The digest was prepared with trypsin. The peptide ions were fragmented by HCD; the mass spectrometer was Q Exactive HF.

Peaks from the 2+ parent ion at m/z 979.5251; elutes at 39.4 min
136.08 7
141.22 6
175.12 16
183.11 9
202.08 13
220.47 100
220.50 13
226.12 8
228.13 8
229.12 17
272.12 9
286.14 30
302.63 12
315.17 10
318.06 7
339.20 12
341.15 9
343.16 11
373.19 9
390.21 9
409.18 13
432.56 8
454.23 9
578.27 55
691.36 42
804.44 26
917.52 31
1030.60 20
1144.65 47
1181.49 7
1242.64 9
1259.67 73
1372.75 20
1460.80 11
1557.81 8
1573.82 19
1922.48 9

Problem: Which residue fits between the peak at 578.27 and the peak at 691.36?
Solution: With a residue mass of 113.08, leucine or isoleucine (L/I) matches the gap of 113.09.

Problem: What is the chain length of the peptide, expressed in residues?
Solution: A total of 18 residues.

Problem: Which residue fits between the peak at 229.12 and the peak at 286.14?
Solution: A difference of 57.02 is observed; it matches glycine (G), residue mass 57.02.

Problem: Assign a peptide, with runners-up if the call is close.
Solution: {"IDGVNSLN[Deamidated]NILLIGMTNR": 0.95}

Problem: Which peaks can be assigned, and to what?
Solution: y1 (175.12) | y3 (390.21) | y5 (578.27) | y6 (691.36) | y7 (804.44) | y8 (917.52) | y9 (1030.60) | y10 (1144.65) | y11 (1259.67) | y12 (1372.75) | y14 (1573.82) | b2 (229.12) | b3 (286.14) | y3-17 (373.19) | y11-17 (1242.64) | int NS (202.08) | int NI (228.13) | int DGV (272.12) | int NSL (315.17) | int LN[Deamidated]N (343.16)

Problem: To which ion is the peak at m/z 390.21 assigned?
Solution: m/z 390.21 is identified as y3, representing the last 3 residues (TNR), charge 1+.

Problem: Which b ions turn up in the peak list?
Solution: b2 and b3.

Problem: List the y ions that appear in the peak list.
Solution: y1, y3, y5, y6, y7, y8, y9, y10, y11, y12 and y14.

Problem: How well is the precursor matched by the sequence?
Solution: Computed m/z 979.5224, giving +2.7 ppm error.